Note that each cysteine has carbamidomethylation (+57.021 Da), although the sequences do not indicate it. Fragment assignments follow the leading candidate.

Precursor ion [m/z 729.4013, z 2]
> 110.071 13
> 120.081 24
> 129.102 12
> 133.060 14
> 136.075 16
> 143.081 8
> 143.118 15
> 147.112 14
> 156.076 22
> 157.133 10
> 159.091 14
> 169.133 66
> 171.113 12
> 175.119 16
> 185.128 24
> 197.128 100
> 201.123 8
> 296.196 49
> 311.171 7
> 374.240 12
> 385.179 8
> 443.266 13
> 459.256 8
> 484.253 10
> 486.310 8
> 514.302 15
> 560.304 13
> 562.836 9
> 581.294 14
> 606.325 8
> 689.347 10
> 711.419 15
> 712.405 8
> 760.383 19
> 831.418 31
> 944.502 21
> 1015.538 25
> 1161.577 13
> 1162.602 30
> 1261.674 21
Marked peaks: 120.081 [F immonium], 129.102 [y1-H2O], 143.081 [internal-AA], 147.112 [y1], 157.133 [internal-AL-CO], 169.133 [a2], 185.128 [internal-AL], 197.128 [b2], 296.196 [b3], 374.240 [y4], 443.266 [b4], 486.310 [a5], 514.302 [b5], 560.304 [y6], 689.347 [y7], 760.383 [y8], 831.418 [y9], 944.502 [y10], 1015.538 [y11], 1162.602 [y12], 1261.674 [y13]
Peptide candidates:
1. PVVFALAAEGEAGVK, probability 0.99
Modified residues: none | Elemental formula: C67H108N16O20 | Calculated mass: 1456.7926 Da | Backbone bonds with an ion: 10 of 14 | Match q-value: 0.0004 | Observed mass: 1456.788 Da

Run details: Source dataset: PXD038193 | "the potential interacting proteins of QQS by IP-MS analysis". Organism(s): Arabidopsis thaliana. Sample details: material: anthers; time: flower stage 12-15; genotype: QQS overexpression (35S:QQS-GFP); extract: anti-GFP immunoprecipitation. The proteins had been digested by trypsin. MS2 spectra: HCD, acquired on LTQ.